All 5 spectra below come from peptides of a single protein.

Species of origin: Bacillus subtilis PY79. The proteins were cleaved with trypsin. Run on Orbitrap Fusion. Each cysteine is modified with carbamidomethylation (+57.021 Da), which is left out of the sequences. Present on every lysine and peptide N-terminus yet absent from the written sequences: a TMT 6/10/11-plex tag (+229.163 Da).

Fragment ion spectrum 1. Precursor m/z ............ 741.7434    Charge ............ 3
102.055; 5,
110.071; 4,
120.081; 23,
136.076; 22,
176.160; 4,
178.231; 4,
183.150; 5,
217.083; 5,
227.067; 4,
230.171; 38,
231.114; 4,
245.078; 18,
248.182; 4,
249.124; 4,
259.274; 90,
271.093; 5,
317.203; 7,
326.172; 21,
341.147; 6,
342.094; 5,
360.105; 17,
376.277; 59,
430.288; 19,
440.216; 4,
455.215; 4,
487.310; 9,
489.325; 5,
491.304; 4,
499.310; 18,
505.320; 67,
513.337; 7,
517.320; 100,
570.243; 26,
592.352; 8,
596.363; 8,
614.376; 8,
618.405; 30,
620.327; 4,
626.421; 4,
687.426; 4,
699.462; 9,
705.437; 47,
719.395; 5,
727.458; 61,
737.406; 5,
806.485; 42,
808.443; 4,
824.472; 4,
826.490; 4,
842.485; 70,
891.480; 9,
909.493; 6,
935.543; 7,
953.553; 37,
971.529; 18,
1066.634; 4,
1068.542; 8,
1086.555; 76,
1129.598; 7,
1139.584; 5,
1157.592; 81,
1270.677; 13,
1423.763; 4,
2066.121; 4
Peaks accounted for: 376.28 [y1 +K] | 505.32 [y2 +E] | 618.41 [y3 +L] | 705.44 [y4 +S] | 806.49 [y5 +T] | 953.55 [y6 +F] | 1066.63 [y7 +I] | 317.20 [b1 +S] | 430.29 [b2 +L] | 517.32 [b3 +S] | 614.38 [b4 +P] | 727.46 [b5 +L] | 842.49 [b6 +D] | 971.53 [b7 +E] | 1086.56 [b8 +D] | 1157.59 [b9 +A] | 1270.68 [b10 +I] | 487.31 [y2-18] | 687.43 [y4-18] | 935.54 [y6-18] | 499.31 [b3-18] | 596.36 [b4-18] | 824.47 [b6-18] | 1068.54 [b8-18] | 1139.58 [b9-18] | 489.33 [a3] | 699.46 [a5] | 1129.60 [a9] | 217.08 [int(DE-28)] | 227.07 [int(DE-18)] | 231.11 [int(FT-18)] | 245.08 [int(DE)] | 249.12 [int(FT)] | 326.17 [int(PLD)] | 342.09 [int(DED-18)] | 360.11 [int(DED)] | 455.22 [int(PLDE)] | 570.24 [int(PLDED)] | 102.06 [E immonium] | 120.08 [F immonium] | 230.17 [whole tag]
Top hit: SLSPLDEDAIFTSLEK (prob. 99%)

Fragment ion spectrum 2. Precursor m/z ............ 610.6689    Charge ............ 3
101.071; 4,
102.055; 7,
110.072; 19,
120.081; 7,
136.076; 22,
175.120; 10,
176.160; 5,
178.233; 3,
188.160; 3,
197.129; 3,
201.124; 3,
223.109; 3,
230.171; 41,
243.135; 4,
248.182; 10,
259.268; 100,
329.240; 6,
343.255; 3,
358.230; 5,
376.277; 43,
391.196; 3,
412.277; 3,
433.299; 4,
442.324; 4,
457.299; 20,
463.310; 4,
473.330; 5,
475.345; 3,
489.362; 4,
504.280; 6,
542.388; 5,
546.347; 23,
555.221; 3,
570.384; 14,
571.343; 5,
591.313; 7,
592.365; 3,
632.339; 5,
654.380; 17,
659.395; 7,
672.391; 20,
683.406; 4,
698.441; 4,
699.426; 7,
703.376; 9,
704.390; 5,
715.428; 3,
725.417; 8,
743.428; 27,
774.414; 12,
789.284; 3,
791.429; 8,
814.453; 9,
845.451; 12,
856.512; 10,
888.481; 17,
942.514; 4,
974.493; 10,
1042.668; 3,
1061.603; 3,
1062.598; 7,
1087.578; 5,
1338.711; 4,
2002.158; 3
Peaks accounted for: 175.12 [y1 +R] | 391.20 [y3 +SE] | 504.28 [y4 +L] | 632.34 [y5 +Q] | 703.38 [y6 +A] | 774.41 [y7 +A] | 845.45 [y8 +A] | 974.49 [y9 +E] | 1087.58 [y10 +L] | 358.23 [b1 +Q] | 457.30 [b2 +V] | 571.34 [b3 +N] | 672.39 [b4 +T] | 743.43 [b5 +A] | 856.51 [b6 +L] | 654.38 [b4-18] | 725.42 [b5-18] | 715.43 [a5] | 101.07 [Q immonium] | 102.06 [E immonium] | 230.17 [whole tag]
Top hit: QVNTALEAAAQLSER (prob. 99%)

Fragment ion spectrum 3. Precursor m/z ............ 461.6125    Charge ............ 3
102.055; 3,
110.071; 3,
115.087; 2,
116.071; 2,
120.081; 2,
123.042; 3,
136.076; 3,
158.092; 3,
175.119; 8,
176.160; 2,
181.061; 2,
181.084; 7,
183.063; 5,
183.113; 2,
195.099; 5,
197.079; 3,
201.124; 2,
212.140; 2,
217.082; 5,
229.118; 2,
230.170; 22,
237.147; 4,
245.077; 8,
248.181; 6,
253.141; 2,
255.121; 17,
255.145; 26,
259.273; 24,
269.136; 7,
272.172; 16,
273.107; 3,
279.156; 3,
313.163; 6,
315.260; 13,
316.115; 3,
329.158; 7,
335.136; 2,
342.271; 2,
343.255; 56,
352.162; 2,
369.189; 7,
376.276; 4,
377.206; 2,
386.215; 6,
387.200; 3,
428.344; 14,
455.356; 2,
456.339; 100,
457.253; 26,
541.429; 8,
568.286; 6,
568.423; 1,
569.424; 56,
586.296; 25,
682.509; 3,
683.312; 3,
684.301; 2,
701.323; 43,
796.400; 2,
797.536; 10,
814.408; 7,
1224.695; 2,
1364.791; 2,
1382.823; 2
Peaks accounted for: 175.12 [y1 +R] | 272.17 [y2 +P] | 386.22 [y3 +N] | 457.25 [y4 +A] | 586.30 [y5 +E] | 701.32 [y6 +D] | 814.41 [y7 +I] | 343.26 [b1 +L] | 456.34 [b2 +I] | 569.42 [b3 +I] | 682.51 [b4 +I] | 797.54 [b5 +D] | 158.09 [y1-17] | 255.15 [y2-17] | 369.19 [y3-17] | 568.29 [y5-18] | 683.31 [y6-18] | 684.30 [y6-17] | 796.40 [y7-18] | 315.26 [a1] | 428.34 [a2] | 541.43 [a3] | 1382.82 [prec] | 201.12 [int(ID-28)] | 217.08 [int(DE-28)] | 229.12 [int(ID)] | 245.08 [int(DE)] | 316.12 [int(DEA)] | 102.06 [E immonium] | 230.17 [whole tag]
Top hit: LIIIDEANPR (prob. 99%)

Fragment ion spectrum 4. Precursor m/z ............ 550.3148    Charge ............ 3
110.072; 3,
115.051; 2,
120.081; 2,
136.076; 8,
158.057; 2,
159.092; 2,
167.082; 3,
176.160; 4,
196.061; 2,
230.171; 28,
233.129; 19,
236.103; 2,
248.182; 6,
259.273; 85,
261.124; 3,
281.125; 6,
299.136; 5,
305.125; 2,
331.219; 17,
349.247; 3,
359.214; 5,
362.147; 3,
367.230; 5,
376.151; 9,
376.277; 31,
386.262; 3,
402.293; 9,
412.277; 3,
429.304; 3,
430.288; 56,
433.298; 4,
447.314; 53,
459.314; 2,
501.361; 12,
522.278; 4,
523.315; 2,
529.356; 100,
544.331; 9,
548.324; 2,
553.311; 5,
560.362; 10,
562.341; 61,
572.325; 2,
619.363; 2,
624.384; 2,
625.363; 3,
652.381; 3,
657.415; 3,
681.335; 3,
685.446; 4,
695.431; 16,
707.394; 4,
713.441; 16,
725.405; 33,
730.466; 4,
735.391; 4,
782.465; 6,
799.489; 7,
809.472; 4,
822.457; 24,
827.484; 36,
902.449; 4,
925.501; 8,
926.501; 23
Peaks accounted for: 376.28 [y1 +K] | 447.31 [y2 +A] | 562.34 [y3 +D] | 725.41 [y4 +Y] | 822.46 [y5 +P] | 331.22 [b1 +T] | 430.29 [b2 +V] | 529.36 [b3 +V] | 713.44 [b5 +PS] | 827.48 [b6 +N] | 429.30 [y2-18] | 544.33 [y3-18] | 707.39 [y4-18] | 412.28 [b2-18] | 695.43 [b5-18] | 809.47 [b6-18] | 402.29 [a2] | 501.36 [a3] | 685.45 [a5] | 799.49 [a6] | 233.13 [int(PY-28)] | 261.12 [int(PY)] | 281.13 [int(PSN-18)] | 299.14 [int(PSN)] | 376.15 [int(PYD)] | 136.08 [Y immonium] | 230.17 [whole tag]
Top hit: TVVPSNPYDAK (prob. 99%)

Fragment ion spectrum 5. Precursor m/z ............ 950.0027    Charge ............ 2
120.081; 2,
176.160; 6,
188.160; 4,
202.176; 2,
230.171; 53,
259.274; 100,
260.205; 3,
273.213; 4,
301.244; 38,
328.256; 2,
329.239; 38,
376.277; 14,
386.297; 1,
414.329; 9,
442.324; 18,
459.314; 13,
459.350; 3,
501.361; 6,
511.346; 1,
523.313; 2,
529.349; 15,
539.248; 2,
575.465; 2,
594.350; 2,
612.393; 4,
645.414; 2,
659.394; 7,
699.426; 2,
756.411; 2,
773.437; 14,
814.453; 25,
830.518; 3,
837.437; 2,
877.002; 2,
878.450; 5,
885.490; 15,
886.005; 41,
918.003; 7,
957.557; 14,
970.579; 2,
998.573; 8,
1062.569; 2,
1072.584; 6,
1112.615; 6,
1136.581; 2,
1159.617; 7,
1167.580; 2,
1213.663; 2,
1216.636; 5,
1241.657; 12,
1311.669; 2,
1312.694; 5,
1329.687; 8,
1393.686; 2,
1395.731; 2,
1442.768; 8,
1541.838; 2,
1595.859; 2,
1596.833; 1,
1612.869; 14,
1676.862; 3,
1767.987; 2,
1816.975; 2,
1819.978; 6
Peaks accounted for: 376.28 [y1 +K] | 523.31 [y2 +M[+15.9949]] | 594.35 [y3 +A] | 837.44 [y5 +NE] | 1136.58 [y8 +DAI] | 329.24 [b1 +V] | 442.32 [b2 +I] | 878.45 [b6] | 1062.57 [b8 +AI] | 459.31 [y2-64] | 659.39 [y4-64] | 773.44 [y5-64] | 957.56 [y7-64] | 1072.58 [y8-64] | 1159.62 [y9-64] | 1393.69 [y11-64] | 511.35 [b3-18] | 612.39 [b4-64] | 699.43 [b5-64] | 814.45 [b6-64] | 885.49 [b7-64] | 998.57 [b8-64] | 1112.62 [b9-64] | 1241.66 [b10-64] | 1312.69 [b11-64] | 301.24 [a1] | 414.33 [a2] | 501.36 [a3] | 918.00 [prec-64^2] | 230.17 [whole tag]
Top hit: VISM[+15.9949]SDAINEAM[+15.9949]K (prob. 99%)

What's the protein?
Acetoin:2,6-dichlorophenolindophenol oxidoreductase subunit beta (acoB, O34591).

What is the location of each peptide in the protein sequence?
VISMSDAINEAMK (4-16), TVVPSNPYDAK (158-168), QVNTALEAAAQLSER (225-239), SLSPLDEDAIFTSLEK (250-265), LIIIDEANPR (269-278).

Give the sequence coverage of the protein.
Residues covered: 65; residues in the protein: 342; coverage: 19%.